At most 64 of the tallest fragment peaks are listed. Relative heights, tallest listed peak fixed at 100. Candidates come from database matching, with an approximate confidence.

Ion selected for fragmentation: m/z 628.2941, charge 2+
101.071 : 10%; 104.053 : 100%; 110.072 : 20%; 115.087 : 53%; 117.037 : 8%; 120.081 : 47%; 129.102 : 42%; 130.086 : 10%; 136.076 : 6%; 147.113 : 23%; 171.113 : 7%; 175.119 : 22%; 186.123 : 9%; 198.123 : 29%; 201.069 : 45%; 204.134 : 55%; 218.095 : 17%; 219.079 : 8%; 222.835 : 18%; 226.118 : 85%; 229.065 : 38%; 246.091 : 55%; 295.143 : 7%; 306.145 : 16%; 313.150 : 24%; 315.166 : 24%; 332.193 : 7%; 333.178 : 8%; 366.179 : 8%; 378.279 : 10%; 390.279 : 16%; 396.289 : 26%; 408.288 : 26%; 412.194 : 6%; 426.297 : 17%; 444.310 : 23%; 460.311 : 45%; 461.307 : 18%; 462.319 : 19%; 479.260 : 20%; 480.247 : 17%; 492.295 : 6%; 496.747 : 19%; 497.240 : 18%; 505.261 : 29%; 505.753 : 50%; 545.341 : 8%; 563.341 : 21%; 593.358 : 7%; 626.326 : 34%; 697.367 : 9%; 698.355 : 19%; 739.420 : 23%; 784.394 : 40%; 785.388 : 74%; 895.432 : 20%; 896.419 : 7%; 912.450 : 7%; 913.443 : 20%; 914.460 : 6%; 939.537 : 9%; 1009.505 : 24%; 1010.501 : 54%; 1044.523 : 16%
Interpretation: MNPQ[+0.9840]SAFFQGK
Probability correct: 95%
Modified residues: deamidation on Q4; Formula: C56H82N14O17S; Theoretical neutral mass: 1254.5703 Da; Explained intensity: 48%; Species: Homo sapiens; Order not fixed by the main ion series: M1-N2
Annotated peaks: 147.113 [y1], 204.134 [y2], 332.193 [y3], 479.260 [y4], 626.326 [y5], 697.367 [y6], 784.394 [y7], 913.443 [y8], 1010.501 [y9], 505.753 [y9^2], 246.091 [b2], 129.102 [y1-H2O], 130.086 [y1-NH3], 186.123 [y2-H2O], 315.166 [y3-NH3], 895.432 [y8-H2O], 896.419 [y8-NH3], 496.747 [y9-H2O^2], 497.240 [y9-NH3^2], 229.065 [b2-NH3], 218.095 [a2], 295.143 [internal-FF], 306.145 [internal-SAF], 366.179 [internal-AFF], 101.071 [imm(Q)], 104.053 [imm(M)], 120.081 [imm(F)]

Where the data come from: Species of origin: Homo sapiens. Conditions of this sample: material: liver tissue; method: LC-MS/MS, Q Exactive HF. Digestion enzyme: trypsin. The spectra were recorded with HCD fragmentation.